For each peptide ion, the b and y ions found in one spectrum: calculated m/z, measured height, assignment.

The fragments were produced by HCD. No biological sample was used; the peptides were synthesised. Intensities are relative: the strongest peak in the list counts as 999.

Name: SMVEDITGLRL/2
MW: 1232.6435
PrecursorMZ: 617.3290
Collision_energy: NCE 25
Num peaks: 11
132.102 298 y1
219.080 600 b2
318.148 346 b3
458.309 283 y4
508.293 341 y9^2
559.356 421 y5
562.218 244 b5
672.440 214 y6
787.467 545 y7
916.510 999 y8
1015.578 816 y9

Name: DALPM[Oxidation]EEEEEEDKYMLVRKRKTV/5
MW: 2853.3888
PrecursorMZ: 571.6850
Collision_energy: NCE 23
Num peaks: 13
118.086 283 y1
187.071 565 b2
300.155 314 b3
397.208 257 b4
512.973 81 y12^3
544.244 124 b5
599.001 210 y14^3
642.016 259 y15^3
647.395 71 y10^2
673.286 73 b6
685.030 999 y16^3
728.044 427 y17^3
771.058 533 y18^3

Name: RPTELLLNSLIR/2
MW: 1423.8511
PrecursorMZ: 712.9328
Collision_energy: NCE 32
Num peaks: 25
175.119 999 y1
254.161 103 b2
288.203 49 y2
401.287 53 y3
412.255 32 b7^2
469.277 69 b8^2
484.251 223 b4
488.319 38 y4
512.793 210 b9^2
569.335 47 b10^2
597.336 55 b5
602.362 53 y5
634.882 98 y11^2
710.420 203 b6
715.446 145 y6
823.504 175 b7
828.530 135 y7
937.547 102 b8
941.614 268 y8
1024.579 213 b9
1070.657 110 y9
1137.663 338 b10
1171.704 142 y10
1250.747 361 b11
1268.757 754 y11

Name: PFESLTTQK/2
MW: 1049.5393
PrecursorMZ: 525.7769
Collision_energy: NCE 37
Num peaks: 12
147.113 999 y1
245.128 933 b2
275.171 454 y2
374.171 397 b3
376.219 735 y3
461.203 307 b4
477.267 674 y4
574.287 120 b5
590.351 251 y5
677.383 784 y6
806.425 968 y7
953.494 933 y8

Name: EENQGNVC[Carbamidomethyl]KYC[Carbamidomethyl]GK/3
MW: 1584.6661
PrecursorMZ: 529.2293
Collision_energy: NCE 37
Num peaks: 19
147.113 144 y1
204.134 507 y2
259.092 119 b2
264.118 6 y4^2
328.165 71 y5^2
364.165 780 y3
373.135 22 b3
408.181 427 y6^2
457.715 223 y7^2
514.736 152 y8^2
527.228 999 y4
543.247 505 y9^2
607.276 76 y10^2
655.323 440 y5
664.298 89 y11^2
815.354 802 y6
914.422 220 y7
1028.465 69 y8
1085.487 179 y9

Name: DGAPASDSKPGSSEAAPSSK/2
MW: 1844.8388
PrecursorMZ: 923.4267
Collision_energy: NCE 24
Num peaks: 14
234.145 51 y2
418.230 613 y4
489.267 96 y5
560.304 70 y6
614.242 176 b7
701.274 74 b8
801.884 999 y17^2
829.369 168 b9
837.402 65 y18^2
865.913 673 y19^2
1017.485 644 y11
1145.580 81 y12
1232.612 191 y13
1428.624 289 b16